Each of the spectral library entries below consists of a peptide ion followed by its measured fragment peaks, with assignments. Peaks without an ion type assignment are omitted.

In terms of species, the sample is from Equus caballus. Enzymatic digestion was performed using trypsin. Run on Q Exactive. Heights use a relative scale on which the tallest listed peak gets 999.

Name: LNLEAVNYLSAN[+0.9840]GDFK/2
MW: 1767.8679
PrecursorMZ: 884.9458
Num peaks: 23
120.081 191 F immonium
129.103 306 y1-H2O+
136.076 114 Y immonium
147.113 178 y1+
171.113 77 int AV
200.140 186 a2+
201.087 71 int EA
211.109 207 b2-NH3+
228.135 999 b2+
243.134 226 int LE
288.083 128 int N[+0.9840]GD
294.182 361 y2+
314.172 117 int LEA
341.219 126 b3+
357.177 87 int NLE
466.231 252 y4+
581.258 347 y5+
652.295 155 y6+
739.327 205 y7+
852.409 100 y8+
1015.476 71 y9+
1129.518 151 y10+
1228.587 74 y11+
Estimated probability: 99%